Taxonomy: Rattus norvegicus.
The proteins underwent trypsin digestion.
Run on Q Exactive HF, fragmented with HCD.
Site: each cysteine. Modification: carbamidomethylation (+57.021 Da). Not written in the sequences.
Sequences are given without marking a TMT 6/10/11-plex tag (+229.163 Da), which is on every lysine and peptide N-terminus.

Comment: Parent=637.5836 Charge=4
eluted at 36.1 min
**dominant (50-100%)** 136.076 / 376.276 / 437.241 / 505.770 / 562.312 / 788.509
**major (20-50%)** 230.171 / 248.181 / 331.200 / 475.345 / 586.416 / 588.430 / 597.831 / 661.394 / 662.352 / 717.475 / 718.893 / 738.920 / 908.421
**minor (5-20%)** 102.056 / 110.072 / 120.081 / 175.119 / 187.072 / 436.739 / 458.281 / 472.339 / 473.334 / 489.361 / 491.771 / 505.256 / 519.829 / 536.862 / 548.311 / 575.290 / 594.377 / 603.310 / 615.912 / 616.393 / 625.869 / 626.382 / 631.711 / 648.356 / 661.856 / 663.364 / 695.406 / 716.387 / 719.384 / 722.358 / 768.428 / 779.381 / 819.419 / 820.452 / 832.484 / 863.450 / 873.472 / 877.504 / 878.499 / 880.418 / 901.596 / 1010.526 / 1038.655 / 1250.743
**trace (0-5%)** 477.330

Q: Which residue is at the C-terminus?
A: Lysine, i.e. K.

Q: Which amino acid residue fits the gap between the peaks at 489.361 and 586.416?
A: That is a gap of 97.055, so it matches proline (P) (residue mass 97.053).

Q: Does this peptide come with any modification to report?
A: No modification to report.

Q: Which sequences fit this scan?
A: DETFGEYSDSDEKPLK
Assignment confidence: confident

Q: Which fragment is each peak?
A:
y1: 376.276
imm. Y: 136.076
tag ion: 230.171
b6: 908.421
y9 2+: 738.920
y3: 586.416
y8 2+: 695.406
imm. F: 120.081
b3: 575.290
b5: 779.381
y2: 489.361
y5 2+: 536.862
y10 2+: 820.452
b4: 722.358
imm. E: 102.056
y4 2+: 472.339
y6 2+: 594.377

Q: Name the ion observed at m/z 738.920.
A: For m/z 738.920, the assignment is y9 2+: the last 9 residues (SDSDEKPLK), charge 2+.

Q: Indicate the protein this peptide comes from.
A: Neural cell adhesion molecule L1-like protein (Chl1, M0RC17), residues 1146 to 1161.